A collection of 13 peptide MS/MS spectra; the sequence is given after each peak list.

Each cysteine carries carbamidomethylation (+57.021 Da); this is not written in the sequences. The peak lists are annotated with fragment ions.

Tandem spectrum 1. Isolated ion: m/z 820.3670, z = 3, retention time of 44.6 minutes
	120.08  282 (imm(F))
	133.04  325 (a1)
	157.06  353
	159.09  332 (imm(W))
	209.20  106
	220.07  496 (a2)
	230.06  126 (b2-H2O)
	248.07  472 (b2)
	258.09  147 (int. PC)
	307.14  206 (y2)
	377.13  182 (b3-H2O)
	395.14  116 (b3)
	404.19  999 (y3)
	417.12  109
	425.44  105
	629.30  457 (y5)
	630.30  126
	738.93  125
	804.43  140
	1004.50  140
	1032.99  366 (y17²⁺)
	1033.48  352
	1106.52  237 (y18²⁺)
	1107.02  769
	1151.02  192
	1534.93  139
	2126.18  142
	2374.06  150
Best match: CSFGYFRPEGVTWNEPQPCK
Probability: 90%

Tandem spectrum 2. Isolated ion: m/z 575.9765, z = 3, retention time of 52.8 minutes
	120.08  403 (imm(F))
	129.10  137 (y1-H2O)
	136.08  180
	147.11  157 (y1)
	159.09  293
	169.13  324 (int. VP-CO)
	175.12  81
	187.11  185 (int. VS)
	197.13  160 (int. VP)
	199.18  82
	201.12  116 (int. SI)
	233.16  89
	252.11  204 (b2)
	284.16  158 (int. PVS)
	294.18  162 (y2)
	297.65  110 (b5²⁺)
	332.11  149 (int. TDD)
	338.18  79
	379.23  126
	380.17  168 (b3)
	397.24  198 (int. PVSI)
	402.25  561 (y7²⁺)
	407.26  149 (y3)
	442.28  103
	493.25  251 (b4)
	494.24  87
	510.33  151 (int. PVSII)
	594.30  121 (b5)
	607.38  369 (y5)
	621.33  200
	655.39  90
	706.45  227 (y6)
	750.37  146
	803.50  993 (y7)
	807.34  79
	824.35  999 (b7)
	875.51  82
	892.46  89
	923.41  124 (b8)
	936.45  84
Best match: HNQLTDDVPVSIIFK
Probability: 99%

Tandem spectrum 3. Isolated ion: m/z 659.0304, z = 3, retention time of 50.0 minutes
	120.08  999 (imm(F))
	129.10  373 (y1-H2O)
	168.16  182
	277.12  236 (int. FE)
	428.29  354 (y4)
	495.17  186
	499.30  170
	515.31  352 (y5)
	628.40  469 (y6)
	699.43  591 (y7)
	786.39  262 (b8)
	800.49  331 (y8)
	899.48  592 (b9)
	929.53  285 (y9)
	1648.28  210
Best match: KSPEVSTGLFETALSPIAK
Probability: 90%

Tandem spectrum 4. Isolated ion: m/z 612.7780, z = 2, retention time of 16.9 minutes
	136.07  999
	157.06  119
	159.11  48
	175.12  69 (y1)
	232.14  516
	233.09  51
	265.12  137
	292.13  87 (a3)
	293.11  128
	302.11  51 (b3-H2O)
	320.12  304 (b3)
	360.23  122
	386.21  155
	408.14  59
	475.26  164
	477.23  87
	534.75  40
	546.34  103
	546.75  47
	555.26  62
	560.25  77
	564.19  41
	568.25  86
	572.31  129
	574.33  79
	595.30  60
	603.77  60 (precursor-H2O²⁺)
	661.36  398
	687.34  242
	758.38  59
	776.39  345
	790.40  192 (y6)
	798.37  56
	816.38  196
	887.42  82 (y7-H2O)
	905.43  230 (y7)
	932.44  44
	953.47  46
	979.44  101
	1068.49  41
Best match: FGDDNINHHR
Probability: 90%

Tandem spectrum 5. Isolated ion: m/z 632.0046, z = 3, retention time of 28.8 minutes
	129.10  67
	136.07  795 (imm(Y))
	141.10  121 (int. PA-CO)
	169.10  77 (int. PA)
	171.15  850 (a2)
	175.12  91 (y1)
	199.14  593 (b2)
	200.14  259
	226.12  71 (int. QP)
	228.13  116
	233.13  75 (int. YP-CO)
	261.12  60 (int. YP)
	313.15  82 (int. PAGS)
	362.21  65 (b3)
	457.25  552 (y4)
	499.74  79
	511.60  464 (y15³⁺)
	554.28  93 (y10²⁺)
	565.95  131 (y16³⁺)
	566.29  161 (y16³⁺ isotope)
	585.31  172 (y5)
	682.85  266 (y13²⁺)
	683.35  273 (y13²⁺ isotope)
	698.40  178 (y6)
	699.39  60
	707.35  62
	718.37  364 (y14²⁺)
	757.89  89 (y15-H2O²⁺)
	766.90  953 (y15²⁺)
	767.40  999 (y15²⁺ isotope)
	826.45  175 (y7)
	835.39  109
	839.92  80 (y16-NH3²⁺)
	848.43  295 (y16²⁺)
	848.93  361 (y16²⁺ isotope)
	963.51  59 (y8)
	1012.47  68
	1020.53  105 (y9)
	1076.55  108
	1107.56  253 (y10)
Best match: VVYPAGSISGHQLQPGQR
Probability: 99%

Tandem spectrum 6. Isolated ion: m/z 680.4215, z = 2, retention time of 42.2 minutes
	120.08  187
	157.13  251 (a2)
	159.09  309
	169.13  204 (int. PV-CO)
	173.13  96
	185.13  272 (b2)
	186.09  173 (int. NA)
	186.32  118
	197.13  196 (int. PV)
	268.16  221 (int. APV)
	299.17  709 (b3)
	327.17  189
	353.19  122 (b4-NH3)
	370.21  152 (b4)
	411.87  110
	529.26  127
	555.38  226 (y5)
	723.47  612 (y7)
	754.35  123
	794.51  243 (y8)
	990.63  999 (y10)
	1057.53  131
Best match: AINAPVAPAPVVIK
Probability: 90%

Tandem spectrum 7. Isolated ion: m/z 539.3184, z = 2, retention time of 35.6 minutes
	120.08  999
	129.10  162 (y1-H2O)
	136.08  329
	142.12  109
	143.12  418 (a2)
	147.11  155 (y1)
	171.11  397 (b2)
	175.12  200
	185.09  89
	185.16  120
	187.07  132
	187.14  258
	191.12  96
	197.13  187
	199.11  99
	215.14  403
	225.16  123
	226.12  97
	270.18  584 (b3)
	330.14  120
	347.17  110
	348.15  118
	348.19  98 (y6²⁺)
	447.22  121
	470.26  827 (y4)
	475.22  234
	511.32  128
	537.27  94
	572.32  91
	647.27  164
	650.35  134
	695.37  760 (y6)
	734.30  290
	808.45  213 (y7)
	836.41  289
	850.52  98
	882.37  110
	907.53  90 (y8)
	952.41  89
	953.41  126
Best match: GIVIPQPPEK
Probability: 99%

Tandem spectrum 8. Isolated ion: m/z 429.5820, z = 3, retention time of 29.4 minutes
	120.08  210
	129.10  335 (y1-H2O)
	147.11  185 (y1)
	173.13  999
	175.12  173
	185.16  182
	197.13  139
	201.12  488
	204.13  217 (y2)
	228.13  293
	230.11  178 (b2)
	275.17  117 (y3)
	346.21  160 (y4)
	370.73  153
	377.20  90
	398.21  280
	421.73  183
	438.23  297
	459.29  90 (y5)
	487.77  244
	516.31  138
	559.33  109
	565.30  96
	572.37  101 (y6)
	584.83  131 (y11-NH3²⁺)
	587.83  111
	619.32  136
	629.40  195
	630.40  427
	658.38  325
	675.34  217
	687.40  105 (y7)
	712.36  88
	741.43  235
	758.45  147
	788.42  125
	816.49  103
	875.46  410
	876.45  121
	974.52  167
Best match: TQIEKDLLAAGK
Probability: 99%

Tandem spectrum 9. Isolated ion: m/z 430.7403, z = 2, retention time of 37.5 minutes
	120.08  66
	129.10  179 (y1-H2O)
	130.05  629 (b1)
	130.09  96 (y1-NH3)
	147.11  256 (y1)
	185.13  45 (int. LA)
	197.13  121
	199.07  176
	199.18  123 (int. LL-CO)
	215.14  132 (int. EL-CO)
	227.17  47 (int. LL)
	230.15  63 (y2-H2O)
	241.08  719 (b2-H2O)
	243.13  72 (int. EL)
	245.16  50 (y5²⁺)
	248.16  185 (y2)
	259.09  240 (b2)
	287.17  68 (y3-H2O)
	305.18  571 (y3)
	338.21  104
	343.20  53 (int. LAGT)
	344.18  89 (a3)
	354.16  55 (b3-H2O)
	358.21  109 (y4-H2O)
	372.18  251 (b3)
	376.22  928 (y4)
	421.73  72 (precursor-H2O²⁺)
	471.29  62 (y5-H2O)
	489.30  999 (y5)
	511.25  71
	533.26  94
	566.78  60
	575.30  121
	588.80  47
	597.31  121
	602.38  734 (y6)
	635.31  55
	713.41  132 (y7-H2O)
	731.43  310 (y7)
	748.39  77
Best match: [Acetyl]-SELLAGTK
Probability: 99%

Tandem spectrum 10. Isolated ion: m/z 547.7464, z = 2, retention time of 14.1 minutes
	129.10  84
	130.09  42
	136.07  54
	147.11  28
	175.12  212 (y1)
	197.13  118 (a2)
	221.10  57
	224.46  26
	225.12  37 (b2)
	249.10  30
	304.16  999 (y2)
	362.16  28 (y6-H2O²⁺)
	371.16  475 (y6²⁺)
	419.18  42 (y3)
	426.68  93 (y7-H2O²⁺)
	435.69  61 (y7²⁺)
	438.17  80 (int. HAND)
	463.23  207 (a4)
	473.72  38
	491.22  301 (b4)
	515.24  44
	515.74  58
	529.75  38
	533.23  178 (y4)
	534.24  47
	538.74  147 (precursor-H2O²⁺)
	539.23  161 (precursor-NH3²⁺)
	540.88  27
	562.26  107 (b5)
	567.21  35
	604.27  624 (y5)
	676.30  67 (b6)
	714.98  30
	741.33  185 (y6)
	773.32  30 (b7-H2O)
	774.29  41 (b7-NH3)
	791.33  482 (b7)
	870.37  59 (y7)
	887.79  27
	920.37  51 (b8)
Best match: [Gln->pyro-Glu]-QLEHANDER
Probability: 99%

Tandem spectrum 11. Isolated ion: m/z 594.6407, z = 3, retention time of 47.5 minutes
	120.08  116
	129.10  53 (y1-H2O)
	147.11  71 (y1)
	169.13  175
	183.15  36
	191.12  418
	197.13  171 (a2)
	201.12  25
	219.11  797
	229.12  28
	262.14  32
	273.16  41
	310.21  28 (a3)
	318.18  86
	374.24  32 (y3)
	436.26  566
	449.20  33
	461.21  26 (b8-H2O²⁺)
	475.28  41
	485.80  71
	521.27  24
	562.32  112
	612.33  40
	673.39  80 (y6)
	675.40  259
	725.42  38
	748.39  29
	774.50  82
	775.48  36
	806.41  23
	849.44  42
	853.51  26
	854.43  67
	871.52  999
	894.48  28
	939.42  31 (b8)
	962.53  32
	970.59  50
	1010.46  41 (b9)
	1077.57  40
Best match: [Gln->pyro-Glu]-QLLHESTM[Oxidation]AVDAIVQK
Probability: 90%

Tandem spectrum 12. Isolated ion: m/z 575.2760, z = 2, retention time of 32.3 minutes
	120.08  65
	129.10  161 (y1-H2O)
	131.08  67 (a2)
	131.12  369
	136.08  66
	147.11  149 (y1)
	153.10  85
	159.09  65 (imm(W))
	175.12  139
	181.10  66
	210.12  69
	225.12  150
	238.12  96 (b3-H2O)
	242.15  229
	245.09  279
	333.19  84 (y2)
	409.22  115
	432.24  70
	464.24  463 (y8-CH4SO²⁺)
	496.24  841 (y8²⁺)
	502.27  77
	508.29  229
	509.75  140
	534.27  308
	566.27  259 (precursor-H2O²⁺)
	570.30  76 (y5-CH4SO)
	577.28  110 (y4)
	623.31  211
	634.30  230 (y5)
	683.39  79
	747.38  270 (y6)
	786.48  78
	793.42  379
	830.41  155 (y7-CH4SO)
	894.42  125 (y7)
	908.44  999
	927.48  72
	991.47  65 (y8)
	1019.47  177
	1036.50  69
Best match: GTPM[Oxidation]IGPM[Oxidation]WK
Probability: 99%

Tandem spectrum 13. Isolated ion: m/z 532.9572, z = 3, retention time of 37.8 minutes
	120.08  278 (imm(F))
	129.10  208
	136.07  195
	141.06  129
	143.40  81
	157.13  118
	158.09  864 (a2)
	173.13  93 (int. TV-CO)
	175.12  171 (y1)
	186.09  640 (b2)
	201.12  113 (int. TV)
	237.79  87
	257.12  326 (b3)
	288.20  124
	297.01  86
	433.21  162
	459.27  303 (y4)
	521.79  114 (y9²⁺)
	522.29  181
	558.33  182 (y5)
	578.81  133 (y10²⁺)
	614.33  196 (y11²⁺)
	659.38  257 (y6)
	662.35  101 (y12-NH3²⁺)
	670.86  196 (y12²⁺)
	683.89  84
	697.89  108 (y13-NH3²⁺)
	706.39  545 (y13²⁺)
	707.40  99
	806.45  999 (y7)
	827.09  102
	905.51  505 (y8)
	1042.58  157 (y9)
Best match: NAAIANHVFTVGINR
Probability: 99%

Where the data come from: This sample is of Caenorhabditis elegans origin. Sample conditions: material: embryos; treatment: heat stress (26 °C); extract: GFP-Trap immunoprecipitation. Protease for the digest: trypsin. Spectra were recorded on Orbitrap Exploris 480 using HCD fragmentation.